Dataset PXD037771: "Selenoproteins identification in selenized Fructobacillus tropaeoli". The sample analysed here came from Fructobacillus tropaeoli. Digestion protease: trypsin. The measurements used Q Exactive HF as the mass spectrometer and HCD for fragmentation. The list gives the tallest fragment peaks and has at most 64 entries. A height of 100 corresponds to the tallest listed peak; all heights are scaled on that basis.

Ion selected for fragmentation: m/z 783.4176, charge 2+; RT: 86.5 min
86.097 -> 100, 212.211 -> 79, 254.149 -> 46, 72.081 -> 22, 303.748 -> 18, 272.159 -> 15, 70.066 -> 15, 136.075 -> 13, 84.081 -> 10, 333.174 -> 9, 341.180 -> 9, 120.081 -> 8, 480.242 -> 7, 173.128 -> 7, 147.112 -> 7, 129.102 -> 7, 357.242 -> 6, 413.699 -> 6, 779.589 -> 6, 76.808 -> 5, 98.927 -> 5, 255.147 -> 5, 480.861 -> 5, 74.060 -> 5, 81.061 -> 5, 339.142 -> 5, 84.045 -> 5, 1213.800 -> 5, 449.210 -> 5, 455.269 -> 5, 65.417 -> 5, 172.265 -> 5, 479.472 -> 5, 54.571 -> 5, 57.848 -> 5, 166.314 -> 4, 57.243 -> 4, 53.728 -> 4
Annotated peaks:
immonium L/I 86.10
b3-H2O 254.15
b3 272.16
immonium K-NH3 84.08
y3 333.17
immonium F 120.08
y4 480.24
y1 147.11
y1-H2O 129.10
immonium T 74.06
immonium E-H2O 84.05
Likeliest peptide: GTLLSIMQELFGEK 90%
Mods: none
Molecular formula: C70H116N16O22S
Monoisotopic mass: 1564.8171 Da
Precursor error: +2.3 ppm
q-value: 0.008
Protein: Phenylalanine--tRNA ligase alpha subunit (pheS, A0A3F3HGZ0)
Location: 234-247
Organism: Fructobacillus tropaeoli
Measured neutral mass: 1564.821 Da
Residues the ladder does not order: G1-L3, L4-L10, G12-E13